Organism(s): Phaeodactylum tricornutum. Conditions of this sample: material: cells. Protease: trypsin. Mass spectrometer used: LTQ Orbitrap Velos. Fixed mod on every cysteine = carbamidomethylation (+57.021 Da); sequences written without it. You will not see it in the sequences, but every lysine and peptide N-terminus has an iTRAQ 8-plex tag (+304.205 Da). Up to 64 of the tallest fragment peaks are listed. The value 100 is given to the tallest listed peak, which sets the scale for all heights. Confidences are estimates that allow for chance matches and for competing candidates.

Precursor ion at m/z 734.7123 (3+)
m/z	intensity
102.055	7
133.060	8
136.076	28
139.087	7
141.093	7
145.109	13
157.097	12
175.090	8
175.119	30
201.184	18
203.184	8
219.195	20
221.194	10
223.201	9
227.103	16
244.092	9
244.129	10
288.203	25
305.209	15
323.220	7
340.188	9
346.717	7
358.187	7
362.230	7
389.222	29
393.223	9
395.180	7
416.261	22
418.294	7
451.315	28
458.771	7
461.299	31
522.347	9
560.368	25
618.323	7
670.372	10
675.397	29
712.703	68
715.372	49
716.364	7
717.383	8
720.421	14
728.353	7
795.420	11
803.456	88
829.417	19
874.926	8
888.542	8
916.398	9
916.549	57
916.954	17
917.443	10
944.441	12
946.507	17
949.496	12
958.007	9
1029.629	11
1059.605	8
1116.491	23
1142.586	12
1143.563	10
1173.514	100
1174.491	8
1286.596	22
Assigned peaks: y1+ +R = 175.12; y2+ +L = 288.20; y4+ +AG = 416.26; y6+ +SD = 618.32; y7+ +P = 715.37; y7++ = 358.19; y8+ +N = 829.42; y9+ +D = 944.44; y11+ +GD = 1116.49; y12+ +G = 1173.51; y13+ +I = 1286.60; b1+ +G = 362.23; b2+ +V = 461.30; b3+ +V = 560.37; b4+ +D = 675.40; b5+ +Q = 803.46; b6+ +L = 916.55; b7+ +I = 1029.63; a6+ = 888.54; int. DQ = 244.09
Match: GVVDQLIGGDDNPSDAGLR
Est. probability: 0.99
Chemical formula: C85[13C]7H152N27[15N]O34; Mass error: -3.6 ppm; Bond coverage: 15 of 18; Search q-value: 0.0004; Species: Phaeodactylum tricornutum; Residues the ladder does not order: G9-D10, S14-D15, A16-G17